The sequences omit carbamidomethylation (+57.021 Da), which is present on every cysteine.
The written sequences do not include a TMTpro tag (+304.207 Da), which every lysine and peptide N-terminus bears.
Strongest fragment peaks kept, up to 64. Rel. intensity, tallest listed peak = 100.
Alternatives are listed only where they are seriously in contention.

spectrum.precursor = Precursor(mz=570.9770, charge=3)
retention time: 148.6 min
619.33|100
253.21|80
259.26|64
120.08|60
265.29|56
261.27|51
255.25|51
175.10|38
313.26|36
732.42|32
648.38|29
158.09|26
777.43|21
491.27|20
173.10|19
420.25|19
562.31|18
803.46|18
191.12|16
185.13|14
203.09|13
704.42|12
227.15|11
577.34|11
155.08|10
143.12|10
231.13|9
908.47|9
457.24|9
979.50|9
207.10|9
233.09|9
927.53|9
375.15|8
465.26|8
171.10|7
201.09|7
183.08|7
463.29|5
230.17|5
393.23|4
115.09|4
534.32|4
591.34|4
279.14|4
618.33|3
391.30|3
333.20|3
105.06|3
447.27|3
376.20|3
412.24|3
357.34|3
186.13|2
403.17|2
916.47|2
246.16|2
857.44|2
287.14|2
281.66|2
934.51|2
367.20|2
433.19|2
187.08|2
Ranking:
  DAAGIAMEAIAFAR, probability 99%
Mods: only the fixed ones
Elemental formula: C69[13C]7H124N18[15N]2O22S
Matched intensity: 41%
Bonds covered: 11 of 13
Protein: Signal recognition particle receptor subunit alpha (Srpra, G3HFJ5)
Measured neutral mass: 1709.909 Da
Ion assignments: F immonium = 120.08, y1-NH3 = 158.09, y2 = 246.16, y3-NH3 = 376.20, y3 = 393.23, b1 = 420.25, a2 = 463.29, b2 = 491.27, a3 = 534.32, b3 = 562.31, y5 = 577.34, a4 = 591.34, b4 = 619.33, y6 = 648.38, a5 = 704.42, b5 = 732.42, y7 = 777.43, b6 = 803.46, y8 = 908.47, b7-H2O = 916.47, b7 = 934.51, y9 = 979.50

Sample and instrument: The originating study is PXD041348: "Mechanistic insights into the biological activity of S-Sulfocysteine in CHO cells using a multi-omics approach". The sample derives from Cricetulus griseus. The sample: run type: fraction series; strain: CHO-K1 GS; material: cells; extract: tryptic peptides, high pH reversed-phase fraction; fraction: fraction 3. Protein digestion was performed with trypsin. Spectrometer: timsTOF Pro.